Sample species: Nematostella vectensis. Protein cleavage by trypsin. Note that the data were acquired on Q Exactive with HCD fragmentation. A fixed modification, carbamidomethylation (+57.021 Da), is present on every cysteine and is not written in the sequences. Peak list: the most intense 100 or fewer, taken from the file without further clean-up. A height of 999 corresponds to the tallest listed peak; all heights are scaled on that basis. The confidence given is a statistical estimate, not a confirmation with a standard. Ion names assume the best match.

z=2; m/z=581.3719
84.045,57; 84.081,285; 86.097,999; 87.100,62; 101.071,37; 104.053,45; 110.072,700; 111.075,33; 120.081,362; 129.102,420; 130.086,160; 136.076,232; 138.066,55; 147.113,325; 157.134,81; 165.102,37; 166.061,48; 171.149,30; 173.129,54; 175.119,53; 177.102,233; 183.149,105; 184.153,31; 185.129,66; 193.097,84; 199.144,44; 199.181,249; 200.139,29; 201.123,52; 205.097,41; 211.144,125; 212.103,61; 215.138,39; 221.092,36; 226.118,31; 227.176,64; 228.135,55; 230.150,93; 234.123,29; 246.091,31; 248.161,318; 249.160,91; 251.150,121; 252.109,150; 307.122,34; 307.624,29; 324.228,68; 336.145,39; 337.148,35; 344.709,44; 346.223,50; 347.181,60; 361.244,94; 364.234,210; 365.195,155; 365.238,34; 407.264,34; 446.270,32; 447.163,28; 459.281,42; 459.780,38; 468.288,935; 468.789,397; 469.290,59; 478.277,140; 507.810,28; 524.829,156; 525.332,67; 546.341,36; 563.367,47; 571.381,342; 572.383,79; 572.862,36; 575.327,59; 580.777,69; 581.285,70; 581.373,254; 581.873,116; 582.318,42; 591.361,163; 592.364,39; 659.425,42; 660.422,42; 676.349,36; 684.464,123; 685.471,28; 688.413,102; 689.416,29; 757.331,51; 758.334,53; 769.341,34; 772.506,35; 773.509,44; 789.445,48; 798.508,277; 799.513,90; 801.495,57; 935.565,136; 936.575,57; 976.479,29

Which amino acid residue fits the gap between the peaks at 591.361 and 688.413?
The interval measures 97.052 and matches proline (P), residue mass 97.053.

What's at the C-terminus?
Lysine, i.e. K.

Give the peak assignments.
147.11 y1 +K; 248.16 y2 +T; 361.24 y3 +L; 571.38 y5 +PL; 684.46 y6 +I; 798.51 y7 +N; 935.57 y8 +H; 468.29 y8++; 524.83 y9++ +L; 227.18 b2 +IL; 364.23 b3 +H; 478.28 b4 +N; 591.36 b5 +I; 688.41 b6 +P; 344.71 b6++; 801.50 b7 +L; 129.10 y1-H2O; 130.09 y1-NH3; 230.15 y2-H2O; 459.28 y8-H2O++; 346.22 b3-H2O; 199.18 a2; 563.37 a5; 660.42 a6; 572.86 p-NH3++; 581.37 p++; 183.15 internal IP-CO; 200.14 internal NI-CO; 211.14 internal IP; 215.14 internal LT; 228.14 internal NI; 251.15 internal LH; 252.11 internal HN; 324.23 internal IPL; 365.20 internal LHN; 84.08 immonium K-NH3; 86.10 immonium L/I; 110.07 immonium H; 87.10 immonium L/I isotope; 111.08 immonium H isotope; 184.15 internal IP-CO isotope; 365.24 b3 isotope; 459.78 y8-H2O++ isotope; 468.79 y8++ isotope; 469.29 y8++ 2nd isotope; 525.33 y9++ isotope; 572.38 y5 isotope; 581.87 p++ isotope; 592.36 b5 isotope; 685.47 y6 isotope; 689.42 b6 isotope; 799.51 y7 isotope; 936.58 y8 isotope

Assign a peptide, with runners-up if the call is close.
ILHNIPLLTK
Confidence: firm, 99%